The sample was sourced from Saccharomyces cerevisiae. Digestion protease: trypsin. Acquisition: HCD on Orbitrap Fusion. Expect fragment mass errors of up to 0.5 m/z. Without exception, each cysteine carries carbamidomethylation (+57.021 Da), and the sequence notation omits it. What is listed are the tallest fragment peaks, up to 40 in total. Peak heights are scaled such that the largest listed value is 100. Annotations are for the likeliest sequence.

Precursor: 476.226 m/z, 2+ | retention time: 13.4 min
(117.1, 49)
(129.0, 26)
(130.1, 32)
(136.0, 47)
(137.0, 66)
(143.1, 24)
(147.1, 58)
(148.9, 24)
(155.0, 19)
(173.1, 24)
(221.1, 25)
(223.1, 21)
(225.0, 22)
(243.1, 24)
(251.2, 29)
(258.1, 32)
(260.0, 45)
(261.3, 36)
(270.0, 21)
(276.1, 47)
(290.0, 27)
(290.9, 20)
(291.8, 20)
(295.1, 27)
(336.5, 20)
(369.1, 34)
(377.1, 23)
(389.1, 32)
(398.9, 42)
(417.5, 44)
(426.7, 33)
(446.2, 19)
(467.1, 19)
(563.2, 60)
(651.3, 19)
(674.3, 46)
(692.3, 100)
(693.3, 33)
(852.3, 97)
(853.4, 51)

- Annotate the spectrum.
  147.1 = y1 +K, 276.1 = y2 +E, 692.3 = y6, 852.3 = y7 +C, 426.7 = y7^2, 260.0 = b2 +VC, 129.0 = y1-18, 243.1 = b2-17, 389.1 = b3 or y3, 563.2 = y5 or b5, 467.1 = parent-18^2, 693.3 = y6+i, 853.4 = y7+i

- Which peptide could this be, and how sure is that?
  VCESSIEK (99%)

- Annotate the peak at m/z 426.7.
  m/z: 426.7 | Ion: y7^2 | Description: the last 7 residues (CESSIEK), charge 2+

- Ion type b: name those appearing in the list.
  b2.

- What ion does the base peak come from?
  m/z 692.3: y6, the last 6 residues (ESSIEK), charge 1+.